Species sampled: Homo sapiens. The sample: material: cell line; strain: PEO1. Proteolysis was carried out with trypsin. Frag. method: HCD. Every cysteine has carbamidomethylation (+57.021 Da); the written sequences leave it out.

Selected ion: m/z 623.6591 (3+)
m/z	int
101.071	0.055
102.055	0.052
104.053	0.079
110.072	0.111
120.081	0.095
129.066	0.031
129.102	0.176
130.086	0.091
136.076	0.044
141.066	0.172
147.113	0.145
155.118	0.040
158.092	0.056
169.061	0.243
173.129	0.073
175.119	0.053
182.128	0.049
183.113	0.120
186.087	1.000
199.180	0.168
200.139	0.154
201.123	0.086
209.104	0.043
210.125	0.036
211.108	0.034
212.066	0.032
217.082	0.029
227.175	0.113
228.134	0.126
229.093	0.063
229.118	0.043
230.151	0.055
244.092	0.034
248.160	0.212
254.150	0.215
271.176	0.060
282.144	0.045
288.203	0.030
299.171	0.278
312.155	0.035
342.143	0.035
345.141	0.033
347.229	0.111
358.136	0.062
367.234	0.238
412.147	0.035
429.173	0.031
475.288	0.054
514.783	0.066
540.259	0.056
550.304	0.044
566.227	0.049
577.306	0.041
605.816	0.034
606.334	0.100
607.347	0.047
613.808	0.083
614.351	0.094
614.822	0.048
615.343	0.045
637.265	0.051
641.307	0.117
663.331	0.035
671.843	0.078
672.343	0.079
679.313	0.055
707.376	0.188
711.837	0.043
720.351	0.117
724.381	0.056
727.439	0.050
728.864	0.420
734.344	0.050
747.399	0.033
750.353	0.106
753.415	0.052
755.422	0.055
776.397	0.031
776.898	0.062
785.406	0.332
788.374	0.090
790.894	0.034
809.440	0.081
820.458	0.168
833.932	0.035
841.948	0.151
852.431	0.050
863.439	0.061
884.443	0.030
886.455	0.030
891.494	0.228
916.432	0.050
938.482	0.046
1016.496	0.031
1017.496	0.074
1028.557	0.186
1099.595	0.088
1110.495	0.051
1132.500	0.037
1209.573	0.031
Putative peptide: ANLLNNEAHAITMQVTK at M+1 [high, 90%]
Modified residues: none | Formula: C79H134N24O26S | Share of listed intensity explained: 68% | Bond coverage: 15 of 16 | Order not fixed by the main ion series: A1-N2
Matched peaks: 186.087 [b2], 728.864 [y13(2+)], 785.406 [y14(2+)], 299.171 [b3], 169.061 [b2-NH3], 891.494 [y8], 248.160 [y2], 707.376 [y6], 1028.557 [y9], 129.102 [y1-H2O], 820.458 [y7], 199.180 [LL-CO internal], 200.139 [NL-CO internal], 841.948 [y15(2+)], 147.113 [y1], 228.134 [NL internal], 183.113 [VT-H2O internal], 720.351 [y13-NH3(2+)], 227.175 [LL internal], 110.072 [imm(H)], 347.229 [y3], 606.334 [y5], 130.086 [y1-NH3], 1099.595 [y10], 201.123 [VT internal], 672.343 [y12(2+) M+1], 104.053 [imm(M)], 671.843 [y12(2+)], 173.129 [VT-CO internal], 514.783 [y9(2+)], 229.093 [NN internal], 776.898 [y14-NH3(2+)], 358.136 [NNE internal], 271.176 [a3], 158.092 [a2], 101.071 [imm(Q)], 230.151 [y2-H2O], 475.288 [y4], 102.055 [imm(E)], 852.431 [b16-H2O(2+)], 614.822 [y11(2+)], 282.144 [b3-NH3], 550.304 [y10(2+)], 209.104 [AH internal], 663.331 [y12-NH3(2+)], 244.092 [NE internal], 605.816 [y11-H2O(2+)], 776.397 [y14-H2O(2+)], 429.173 [NNEA internal]